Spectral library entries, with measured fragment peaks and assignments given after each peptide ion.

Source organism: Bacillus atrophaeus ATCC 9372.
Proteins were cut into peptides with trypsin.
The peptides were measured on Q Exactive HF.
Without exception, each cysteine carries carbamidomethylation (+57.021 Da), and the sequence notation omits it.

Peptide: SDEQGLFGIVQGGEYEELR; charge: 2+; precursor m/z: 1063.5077
175.1188 151 y1
203.0661 94 b2
240.0967 58 int EQ-H2O
258.1082 64 int EQ
288.2003 126 y2
332.1089 69 b3
382.2054 46
410.1997 49
417.2477 120 y3
429.2146 53
486.2355 58
499.1781 49 b5-H2O
500.1624 52 b5-NH3
504.2445 54
517.1842 111 b5
585.2509 74
602.2758 102 a6
612.2639 85 b6-H2O
613.2506 65 b6-NH3
630.2742 166 b6
709.3527 155 y5
732.3348 83
759.3252 68 b7-H2O
777.3377 85 b7
816.3465 74 b8-H2O
834.3550 89 b8
895.4071 115 y7
929.4366 72 b9-H2O
947.4424 96 b9
952.4344 593 y8
1055.4930 47
1080.4915 576 y9
1179.5621 951 y10
1292.6460 182 y11
1293.6293 103
1331.6362 47
1349.6648 999 y12
1496.7368 748 y13
1610.7748 68
1666.8368 173 y15
Match confidence: near certain

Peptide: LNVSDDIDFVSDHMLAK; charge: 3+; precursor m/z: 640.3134
136.0755 260
141.1019 96
147.1124 190 y1
157.1332 164 int LA-CO
159.0909 155
169.0969 112
183.1123 384
185.1280 140 int LA
186.1227 197
200.1384 159 a2
201.1228 177 y2-NH3
211.1068 320 b2-NH3
218.1495 196 y2
228.1335 999 b2
235.1057 117
237.1238 122
282.1808 113
318.0921 410 int SDD
330.1801 140
331.2301 101 y3
344.1437 129 int DDI
417.1595 155 int VSDD
462.2695 95 y4
528.2896 131
584.2448 118
599.3362 219 y5
655.2833 94
714.3522 116 y6
731.4013 213
754.3367 98
796.8628 114 y14 2+
797.3698 154 y14 2+ iso1
801.3892 706 y7
818.4197 258
846.4114 95
885.4965 140
900.4559 362 y8
945.4014 102
1047.5242 334 y9
1162.5563 570 y10
Match confidence: near certain

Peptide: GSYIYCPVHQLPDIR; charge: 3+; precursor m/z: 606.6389
129.1020 161
136.0754 999 imm(Y)
169.1326 44
173.1286 46
175.1188 110 y1
181.0964 105
215.1381 44
249.1594 173 int YI-CO
277.1533 58 int YI
288.2021 716 y2
290.1126 261 b3-H2O
308.1229 110 b3
324.0998 86 int YC
380.2100 39
439.7435 107 y7 2+
500.2826 111 y4
537.8078 171 y9 2+
538.3000 93
542.2892 37
591.2843 70
613.3645 98 y5
617.8194 113 y10 2+
646.3922 45
689.3585 38
699.3504 143 y11 2+
724.8666 36
741.4263 123 y6
755.8937 42 y12 2+
756.3944 58 y12 2+ iso1
785.3369 37
787.4070 44
818.3912 52
878.4844 154 y7
947.4334 38
985.4705 46
1074.6042 253 y9
1075.5764 162
1110.4944 79
1174.5876 39
1223.5673 47
Match confidence: near certain